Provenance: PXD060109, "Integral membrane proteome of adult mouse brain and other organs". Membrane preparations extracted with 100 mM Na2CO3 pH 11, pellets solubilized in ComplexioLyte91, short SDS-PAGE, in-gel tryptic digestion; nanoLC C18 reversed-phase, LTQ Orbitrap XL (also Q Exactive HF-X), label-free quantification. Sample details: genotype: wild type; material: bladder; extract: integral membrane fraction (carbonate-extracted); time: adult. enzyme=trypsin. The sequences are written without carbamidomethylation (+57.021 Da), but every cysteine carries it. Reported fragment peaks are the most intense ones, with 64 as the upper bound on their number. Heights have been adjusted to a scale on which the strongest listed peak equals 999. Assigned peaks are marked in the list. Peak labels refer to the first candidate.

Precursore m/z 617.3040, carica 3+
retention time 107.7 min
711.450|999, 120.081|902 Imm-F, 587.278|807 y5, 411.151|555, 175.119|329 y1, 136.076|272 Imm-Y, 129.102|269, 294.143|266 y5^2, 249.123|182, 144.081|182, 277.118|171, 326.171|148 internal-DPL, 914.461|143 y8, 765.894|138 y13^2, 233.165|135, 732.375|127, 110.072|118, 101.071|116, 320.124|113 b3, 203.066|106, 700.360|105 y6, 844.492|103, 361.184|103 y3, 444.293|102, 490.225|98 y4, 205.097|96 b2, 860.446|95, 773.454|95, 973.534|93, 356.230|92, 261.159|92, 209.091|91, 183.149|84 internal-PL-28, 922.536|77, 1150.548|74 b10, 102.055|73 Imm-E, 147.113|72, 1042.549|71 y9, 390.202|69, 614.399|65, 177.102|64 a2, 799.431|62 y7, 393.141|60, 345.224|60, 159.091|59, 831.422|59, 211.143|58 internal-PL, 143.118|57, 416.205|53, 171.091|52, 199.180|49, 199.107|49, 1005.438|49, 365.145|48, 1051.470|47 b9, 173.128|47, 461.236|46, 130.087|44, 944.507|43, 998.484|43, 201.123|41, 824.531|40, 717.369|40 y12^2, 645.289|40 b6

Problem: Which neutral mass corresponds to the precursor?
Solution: M = (m/z − 1.00728) × 3 = 1848.890 Da.

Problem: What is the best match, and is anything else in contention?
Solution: FGDPLDYKDVIPEADR
Estimated confidence: secure
Competing matches: none in contention

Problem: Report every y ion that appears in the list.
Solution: y1, y3, y4, y5, y6, y7, y8, y9, y12 and y13.

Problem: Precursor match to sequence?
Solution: Calculated m/z: 617.3037; error: +0.4 ppm.